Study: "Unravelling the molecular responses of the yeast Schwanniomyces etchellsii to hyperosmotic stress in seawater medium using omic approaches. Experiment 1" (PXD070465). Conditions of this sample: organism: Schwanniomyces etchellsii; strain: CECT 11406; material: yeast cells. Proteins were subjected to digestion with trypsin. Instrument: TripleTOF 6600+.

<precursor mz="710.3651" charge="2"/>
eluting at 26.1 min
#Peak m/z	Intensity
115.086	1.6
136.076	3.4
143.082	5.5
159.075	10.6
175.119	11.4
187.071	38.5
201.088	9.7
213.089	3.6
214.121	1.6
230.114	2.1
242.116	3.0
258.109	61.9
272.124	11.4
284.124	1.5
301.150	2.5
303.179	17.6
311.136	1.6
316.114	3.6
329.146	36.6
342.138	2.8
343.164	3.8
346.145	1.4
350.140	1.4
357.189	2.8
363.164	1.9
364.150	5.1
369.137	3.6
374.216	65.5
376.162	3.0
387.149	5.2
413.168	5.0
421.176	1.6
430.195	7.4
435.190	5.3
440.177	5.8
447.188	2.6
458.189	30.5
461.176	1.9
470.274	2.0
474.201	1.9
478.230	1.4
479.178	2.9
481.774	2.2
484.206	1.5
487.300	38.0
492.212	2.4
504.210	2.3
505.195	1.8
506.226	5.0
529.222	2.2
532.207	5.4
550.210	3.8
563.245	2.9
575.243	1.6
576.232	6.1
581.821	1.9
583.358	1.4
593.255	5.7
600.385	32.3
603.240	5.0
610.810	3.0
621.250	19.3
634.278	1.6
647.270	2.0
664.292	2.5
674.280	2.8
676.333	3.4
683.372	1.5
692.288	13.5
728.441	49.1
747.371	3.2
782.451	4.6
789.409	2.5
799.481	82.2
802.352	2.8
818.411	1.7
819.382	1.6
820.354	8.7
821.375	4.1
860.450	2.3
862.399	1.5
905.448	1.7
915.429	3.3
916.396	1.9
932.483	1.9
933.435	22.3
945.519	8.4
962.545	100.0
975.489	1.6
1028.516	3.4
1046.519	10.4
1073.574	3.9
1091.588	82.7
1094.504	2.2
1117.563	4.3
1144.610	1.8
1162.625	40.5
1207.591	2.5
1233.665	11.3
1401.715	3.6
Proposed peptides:
#1 DAAAEYAQLLAQR, 99%
Matched intensity: 88%
Bond coverage: 11 of 12
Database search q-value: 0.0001
Neutral mass: 1418.716 Da
Residues the ladder does not order: D1-A2
Interpreted peaks:
962.545: y8+
1091.588: y9+
799.481: y7+
374.216: y3+
258.109: b3+
728.441: y6+
1162.625: y10+
187.071: b2+
487.300: y4+
329.146: b4+
600.385: y5+
458.189: b5+
933.435: b9+
621.250: b6+
303.179: y2+
692.288: b7+
272.124: internal AAE
175.119: y1+
1233.665: y11+
159.075: a2+
1046.519: b10+
201.088: internal AE
820.354: b8+
945.519: y8-NH3+
430.195: a5+
440.177: b5-H2O+
593.255: a6+
143.082: internal AA
435.190: internal AAEY
364.150: internal AEY
603.240: b6-H2O+
782.451: y7-NH3+
1117.563: b11+
1073.574: y9-H2O+
343.164: internal AAAE
136.076: immonium Y
1028.516: b10-H2O+
915.429: b9-H2O+
674.280: b7-H2O+
357.189: y3-NH3+
664.292: a7+
301.150: a4+
492.212: internal EYAQ
481.774: y8++
230.114: a3+
470.274: y4-NH3+
581.821: y10++
363.164: internal YAQ
1144.610: y10-H2O+
311.136: b4-H2O+
115.086: internal AA-CO
214.121: internal AAA
583.358: y5-NH3+